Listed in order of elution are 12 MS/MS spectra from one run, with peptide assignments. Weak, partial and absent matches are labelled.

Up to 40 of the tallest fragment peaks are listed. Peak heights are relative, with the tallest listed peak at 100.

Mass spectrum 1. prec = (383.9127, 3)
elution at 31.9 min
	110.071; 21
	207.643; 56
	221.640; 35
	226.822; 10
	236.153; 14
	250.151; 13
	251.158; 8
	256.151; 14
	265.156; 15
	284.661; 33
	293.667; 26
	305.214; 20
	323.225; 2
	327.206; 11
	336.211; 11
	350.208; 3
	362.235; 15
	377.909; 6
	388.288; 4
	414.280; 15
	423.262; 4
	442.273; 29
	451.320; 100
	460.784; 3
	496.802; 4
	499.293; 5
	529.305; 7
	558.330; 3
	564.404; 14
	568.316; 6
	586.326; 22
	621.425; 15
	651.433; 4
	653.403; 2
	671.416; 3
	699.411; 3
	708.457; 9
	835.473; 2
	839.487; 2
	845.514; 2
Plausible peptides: no confident match

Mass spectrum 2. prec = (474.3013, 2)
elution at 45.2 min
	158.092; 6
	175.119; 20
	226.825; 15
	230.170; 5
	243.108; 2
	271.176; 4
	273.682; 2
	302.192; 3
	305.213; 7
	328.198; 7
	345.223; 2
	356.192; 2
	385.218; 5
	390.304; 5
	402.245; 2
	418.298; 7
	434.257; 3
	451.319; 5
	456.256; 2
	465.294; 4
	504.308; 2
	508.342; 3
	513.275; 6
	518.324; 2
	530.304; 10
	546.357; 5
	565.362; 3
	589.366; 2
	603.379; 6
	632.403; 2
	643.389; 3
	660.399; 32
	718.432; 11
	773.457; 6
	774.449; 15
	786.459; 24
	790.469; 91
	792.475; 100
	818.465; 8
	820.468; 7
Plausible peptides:
1. (tmtpro)-LGAGGIR - 0.80
Fragment matches: 158.092 = y1-NH3 | 175.119 = y1 | 243.108 = internal-GAGG | 271.176 = y2-NH3 | 305.213 = whole tag | 328.198 = y3-NH3 | 345.223 = y3 | 385.218 = y4-NH3 | 390.304 = a1 | 402.245 = y4 | 418.298 = b1 | 456.256 = y5-NH3 | 465.294 = precursor-H2O²⁺ | 513.275 = y6-NH3 | 530.304 = y6 | 546.357 = b3 | 603.379 = b4 | 632.403 = a5 | 660.399 = b5

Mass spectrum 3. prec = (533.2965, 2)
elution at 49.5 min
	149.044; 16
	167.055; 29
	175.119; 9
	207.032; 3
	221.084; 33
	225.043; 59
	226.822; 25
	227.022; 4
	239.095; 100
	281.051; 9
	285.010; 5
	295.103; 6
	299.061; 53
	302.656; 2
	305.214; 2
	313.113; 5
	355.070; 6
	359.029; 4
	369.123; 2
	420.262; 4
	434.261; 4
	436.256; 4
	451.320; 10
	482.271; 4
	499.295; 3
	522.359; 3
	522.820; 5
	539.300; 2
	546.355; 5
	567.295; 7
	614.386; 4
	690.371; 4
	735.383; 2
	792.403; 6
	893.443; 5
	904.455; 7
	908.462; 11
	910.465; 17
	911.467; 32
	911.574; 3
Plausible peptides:
1. (tmtpro)-MMPAGVR - 0.70
Fragment matches: 175.119 = y1 | 305.214 = whole tag | 436.256 = b1 | 482.271 = y5-NH3 | 499.295 = y5 | 539.300 = a2 | 567.295 = b2 | 735.383 = b4 | 792.403 = b5

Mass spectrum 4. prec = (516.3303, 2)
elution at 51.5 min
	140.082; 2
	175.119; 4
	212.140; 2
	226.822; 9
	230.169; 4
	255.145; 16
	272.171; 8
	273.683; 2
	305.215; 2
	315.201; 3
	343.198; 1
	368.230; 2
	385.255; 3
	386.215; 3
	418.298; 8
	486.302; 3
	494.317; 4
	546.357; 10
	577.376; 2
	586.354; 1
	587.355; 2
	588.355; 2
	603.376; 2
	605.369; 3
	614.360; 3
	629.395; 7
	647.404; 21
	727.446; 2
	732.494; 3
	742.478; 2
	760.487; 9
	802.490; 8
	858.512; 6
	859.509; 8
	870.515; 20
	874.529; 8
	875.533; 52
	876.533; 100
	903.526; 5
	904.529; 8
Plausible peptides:
1. (tmtpro)-LVATAPR - 0.30
Fragment matches: 175.119 = y1 | 255.145 = y2-NH3 | 272.171 = y2 | 305.215 = whole tag | 418.298 = b1 | 614.360 = y6 | 732.494 = a5 | 742.478 = b5-H2O | 760.487 = b5

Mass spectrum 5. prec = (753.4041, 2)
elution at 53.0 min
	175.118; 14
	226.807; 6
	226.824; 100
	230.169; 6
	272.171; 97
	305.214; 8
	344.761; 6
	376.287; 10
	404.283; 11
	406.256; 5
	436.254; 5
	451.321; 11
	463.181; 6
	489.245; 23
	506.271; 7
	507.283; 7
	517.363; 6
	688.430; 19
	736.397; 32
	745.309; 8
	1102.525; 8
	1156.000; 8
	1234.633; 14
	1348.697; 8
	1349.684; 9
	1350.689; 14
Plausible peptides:
1. (tmtpro)-VLGNPYGNDPR - 0.85
Mods: a TMTpro tag on the N-terminus | Monoisotopic mass: 1504.7959 Da | Error: -1.5 ppm
Fragment matches: 175.118 = y1 | 272.171 = y2 | 305.214 = whole tag | 376.287 = a1 | 404.283 = b1 | 517.363 = b2 | 688.430 = b4 | 1102.525 = y10 | 1234.633 = b9

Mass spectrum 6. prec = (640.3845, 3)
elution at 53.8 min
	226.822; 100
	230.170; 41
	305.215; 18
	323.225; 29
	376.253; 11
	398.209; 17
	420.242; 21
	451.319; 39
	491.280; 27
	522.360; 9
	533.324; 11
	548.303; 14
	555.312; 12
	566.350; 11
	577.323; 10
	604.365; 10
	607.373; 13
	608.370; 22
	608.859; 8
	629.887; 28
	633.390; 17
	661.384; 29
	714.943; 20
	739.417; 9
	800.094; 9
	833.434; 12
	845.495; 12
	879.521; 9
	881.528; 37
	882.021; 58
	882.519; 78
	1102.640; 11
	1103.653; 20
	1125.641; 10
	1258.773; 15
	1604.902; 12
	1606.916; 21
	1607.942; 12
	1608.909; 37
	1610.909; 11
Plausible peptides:
1. (tmtpro)-ADGLPYK(tmtpro)DK(tmtpro) - 0.90
Mods: a TMTpro tag on the N-terminus, a TMTpro tag on K7 and a TMTpro tag on K9 | Monoisotopic mass: 1918.1345 Da | Error: -1.5 ppm
Fragment matches: 305.215 = whole tag | 376.253 = b1 | 451.319 = y1 | 491.280 = b2 | 548.303 = b3 | 566.350 = y2 | 629.887 = y5²⁺ | 633.390 = a4 | 661.384 = b4 | 714.943 = y7²⁺ | 1258.773 = y5

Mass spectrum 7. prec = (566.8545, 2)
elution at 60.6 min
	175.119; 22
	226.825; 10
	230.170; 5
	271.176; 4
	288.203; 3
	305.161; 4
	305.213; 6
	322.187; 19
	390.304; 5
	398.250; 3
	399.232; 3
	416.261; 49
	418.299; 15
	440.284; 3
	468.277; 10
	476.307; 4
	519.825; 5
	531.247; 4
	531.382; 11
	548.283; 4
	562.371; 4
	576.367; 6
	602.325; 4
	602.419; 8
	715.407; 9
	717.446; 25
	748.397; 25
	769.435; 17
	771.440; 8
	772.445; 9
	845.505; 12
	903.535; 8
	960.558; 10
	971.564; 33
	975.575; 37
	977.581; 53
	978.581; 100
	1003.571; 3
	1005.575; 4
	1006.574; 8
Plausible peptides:
1. (tmtpro)-LIADQLR - 0.90
Mods: a TMTpro tag on the N-terminus | Monoisotopic mass: 1131.6936 Da | Error: +0.7 ppm
Fragment matches: 175.119 = y1 | 271.176 = y2-NH3 | 288.203 = y2 | 305.213 = whole tag | 390.304 = a1 | 398.250 = y3-H2O | 399.232 = y3-NH3 | 416.261 = y3 | 418.299 = b1 | 531.382 = b2 | 602.325 = y5 | 602.419 = b3 | 715.407 = y6 | 717.446 = b4 | 845.505 = b5

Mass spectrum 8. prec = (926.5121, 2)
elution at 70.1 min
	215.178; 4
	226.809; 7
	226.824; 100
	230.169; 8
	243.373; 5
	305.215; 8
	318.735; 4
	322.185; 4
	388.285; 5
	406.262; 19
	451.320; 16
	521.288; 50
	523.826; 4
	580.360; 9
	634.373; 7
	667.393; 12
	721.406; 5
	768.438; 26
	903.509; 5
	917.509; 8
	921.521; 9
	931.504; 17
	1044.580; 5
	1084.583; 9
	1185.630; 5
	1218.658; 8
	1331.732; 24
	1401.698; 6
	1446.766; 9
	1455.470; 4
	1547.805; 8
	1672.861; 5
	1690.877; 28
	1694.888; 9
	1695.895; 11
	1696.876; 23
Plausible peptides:
1. (tmtpro)-TDRSANPSPGNK(tmtpro) - 0.55
Fragment matches: 305.215 = whole tag | 406.262 = b1 | 451.320 = y1 | 521.288 = b2 | 903.509 = y6 | 917.509 = precursor-H2O²⁺ | 1331.732 = y10 | 1401.698 = b11 | 1446.766 = y11

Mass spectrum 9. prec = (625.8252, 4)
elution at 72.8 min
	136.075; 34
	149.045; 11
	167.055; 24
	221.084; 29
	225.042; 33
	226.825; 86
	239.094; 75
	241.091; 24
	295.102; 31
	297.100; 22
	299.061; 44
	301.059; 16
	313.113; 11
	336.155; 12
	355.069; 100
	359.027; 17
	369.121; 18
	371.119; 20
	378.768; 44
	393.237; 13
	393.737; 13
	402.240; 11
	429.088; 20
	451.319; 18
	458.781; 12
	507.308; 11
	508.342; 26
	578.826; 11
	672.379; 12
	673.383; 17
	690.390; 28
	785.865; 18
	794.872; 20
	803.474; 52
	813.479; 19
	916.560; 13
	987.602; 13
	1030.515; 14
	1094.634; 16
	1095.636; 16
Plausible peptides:
1. (tmtpro)-FMGRDEFADGASYLQGK(tmtpro) - 0.60
Fragment matches: 136.075 = immonium Y | 451.319 = y1 | 508.342 = y2 | 785.865 = b12-H2O²⁺ | 794.872 = b12²⁺

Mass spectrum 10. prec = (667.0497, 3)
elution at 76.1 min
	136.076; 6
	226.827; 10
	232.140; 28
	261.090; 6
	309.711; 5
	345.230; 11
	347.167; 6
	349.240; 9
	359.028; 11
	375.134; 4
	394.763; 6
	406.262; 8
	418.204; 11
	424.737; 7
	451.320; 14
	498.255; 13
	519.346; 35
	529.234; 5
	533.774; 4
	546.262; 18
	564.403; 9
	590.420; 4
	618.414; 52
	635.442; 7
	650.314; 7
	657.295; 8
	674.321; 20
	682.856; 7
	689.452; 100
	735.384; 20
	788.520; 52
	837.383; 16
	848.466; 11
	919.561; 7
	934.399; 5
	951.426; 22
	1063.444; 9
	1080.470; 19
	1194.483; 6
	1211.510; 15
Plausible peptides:
1. (tmtpro)-EEDFAVLAANALK(tmtpro) - 0.55
Fragment matches: 309.711 = y3-NH3²⁺ | 406.262 = a1 | 451.320 = y1 | 564.403 = y2 | 618.414 = y3-NH3 | 635.442 = y3
Likely interfering peptide: (tmtpro)-TLVAVMENYQQADGR, 3+, precursor 667.01. Ions: 232.140 = y2 | 347.167 = y3 | 418.204 = y4 | 519.346 = b2 | 546.262 = y5 | 674.321 = y6 | 689.452 = b4 | 788.520 = b5 | 837.383 = y7 | 919.561 = b6 | 951.426 = y8 | 1080.470 = y9 | 1211.510 = y10

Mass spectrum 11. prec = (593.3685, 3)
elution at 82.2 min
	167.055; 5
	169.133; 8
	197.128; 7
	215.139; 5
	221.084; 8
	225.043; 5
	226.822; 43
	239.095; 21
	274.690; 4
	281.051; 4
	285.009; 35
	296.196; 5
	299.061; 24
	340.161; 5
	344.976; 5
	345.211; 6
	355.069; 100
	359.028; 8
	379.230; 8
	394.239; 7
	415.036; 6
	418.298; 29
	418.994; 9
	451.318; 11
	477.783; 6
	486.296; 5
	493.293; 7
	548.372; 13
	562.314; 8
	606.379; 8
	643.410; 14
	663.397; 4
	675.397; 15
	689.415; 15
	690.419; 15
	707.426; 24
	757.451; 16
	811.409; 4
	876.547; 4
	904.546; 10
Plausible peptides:
1. (tmtpro)-EQIITLDLPK(tmtpro) - 0.50
Fragment matches: 274.690 = y2²⁺ | 451.318 = y1 | 548.372 = y2 | 562.314 = b2 | 675.397 = b3

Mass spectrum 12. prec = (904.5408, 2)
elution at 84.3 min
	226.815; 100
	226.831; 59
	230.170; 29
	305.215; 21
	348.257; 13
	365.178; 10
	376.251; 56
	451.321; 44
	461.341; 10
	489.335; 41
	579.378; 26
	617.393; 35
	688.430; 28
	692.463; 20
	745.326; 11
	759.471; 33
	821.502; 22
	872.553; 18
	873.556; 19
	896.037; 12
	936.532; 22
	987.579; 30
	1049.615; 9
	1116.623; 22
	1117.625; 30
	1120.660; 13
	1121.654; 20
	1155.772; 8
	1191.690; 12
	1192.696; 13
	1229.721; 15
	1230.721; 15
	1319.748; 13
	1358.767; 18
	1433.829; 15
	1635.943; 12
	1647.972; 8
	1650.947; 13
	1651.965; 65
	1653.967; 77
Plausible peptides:
1. (tmtpro)-AIQAALDELQK(tmtpro) - 0.99
Mods: a TMTpro tag on the N-terminus and a TMTpro tag on K11 | Monoisotopic mass: 1807.0700 Da | Error: -1.7 ppm
Fragment matches: 305.215 = whole tag | 348.257 = a1 | 376.251 = b1 | 451.321 = y1 | 461.341 = a2 | 489.335 = b2 | 579.378 = y2 | 617.393 = b3 | 688.430 = b4 | 692.463 = y3 | 759.471 = b5 | 821.502 = y4 | 872.553 = b6 | 873.556 = b6 isotope | 896.037 = precursor-NH3²⁺ | 936.532 = y5 | 987.579 = b7 | 1049.615 = y6 | 1116.623 = b8 | 1117.625 = b8 isotope | 1120.660 = y7 | 1191.690 = y8 | 1192.696 = y8 isotope | 1319.748 = y9

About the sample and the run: The protein sample was treated with trypsin for digestion. The peptides were measured on Orbitrap Fusion Lumos.